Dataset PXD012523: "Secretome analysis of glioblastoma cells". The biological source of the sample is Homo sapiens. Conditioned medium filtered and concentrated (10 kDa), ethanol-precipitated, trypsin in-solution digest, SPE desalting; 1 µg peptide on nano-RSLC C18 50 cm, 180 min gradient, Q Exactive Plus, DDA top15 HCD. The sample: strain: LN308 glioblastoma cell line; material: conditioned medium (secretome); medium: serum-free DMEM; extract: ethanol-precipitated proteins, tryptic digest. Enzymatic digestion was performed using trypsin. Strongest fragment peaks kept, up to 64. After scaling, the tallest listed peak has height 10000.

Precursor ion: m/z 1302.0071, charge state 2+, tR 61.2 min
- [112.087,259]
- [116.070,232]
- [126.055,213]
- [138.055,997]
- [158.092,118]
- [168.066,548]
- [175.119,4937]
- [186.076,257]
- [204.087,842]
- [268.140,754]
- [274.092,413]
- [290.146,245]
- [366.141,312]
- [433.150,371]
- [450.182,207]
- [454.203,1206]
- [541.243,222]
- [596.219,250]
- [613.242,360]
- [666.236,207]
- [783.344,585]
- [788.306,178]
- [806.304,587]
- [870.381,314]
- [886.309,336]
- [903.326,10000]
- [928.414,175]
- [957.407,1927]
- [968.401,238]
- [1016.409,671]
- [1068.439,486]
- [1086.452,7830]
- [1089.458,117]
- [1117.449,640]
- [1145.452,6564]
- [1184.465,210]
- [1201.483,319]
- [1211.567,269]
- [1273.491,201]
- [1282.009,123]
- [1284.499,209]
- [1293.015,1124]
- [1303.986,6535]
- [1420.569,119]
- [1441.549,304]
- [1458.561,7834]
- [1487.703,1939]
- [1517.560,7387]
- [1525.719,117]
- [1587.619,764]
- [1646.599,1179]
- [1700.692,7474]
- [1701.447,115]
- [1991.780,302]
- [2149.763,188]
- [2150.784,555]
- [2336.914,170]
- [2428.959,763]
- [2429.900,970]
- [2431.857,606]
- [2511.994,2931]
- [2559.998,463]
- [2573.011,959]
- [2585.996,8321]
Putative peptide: [Gln->pyro-Glu]-QRGESC[Carbamidomethyl]SDLEPC[Carbamidomethyl]DESSGLYC[Carbamidomethyl]DR 99%
Monoisotopic mass: 2602.0006 Da; Mass error: -0.4 ppm; Intensity explained: 67%; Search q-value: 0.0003; Protein: CCN family member 3 (CCN3, P48745); Protein positions: 70-91; Species: Homo sapiens; Precursor neutral mass: 2602.000 Da; Residues whose order the peaks leave open: Q1-R2, G3-E4, C6-S7, P11-C12, G17-L18
Fragment annotation: 112.087 imm(R-17), 158.092 y1-17, 175.119 y1, 268.140 b2, 290.146 y2, 433.150 y3-17, 450.182 y3, 454.203 b4, 541.243 b5, 596.219 y4-17, 613.242 y4, 783.344 y6, 788.306 b7, 870.381 y7, 886.309 b8-17, 903.326 b8, 957.407 y8, 1016.409 b9, 1068.439 y9-18, 1086.452 y9, 1145.452 b10, 1184.465 y10-17, 1201.483 y10, 1293.015 precursor-18^2+, 1441.549 y12-17, 1458.561 y12, 1517.560 b13, 1587.619 y13, 1646.599 b14, 1700.692 y14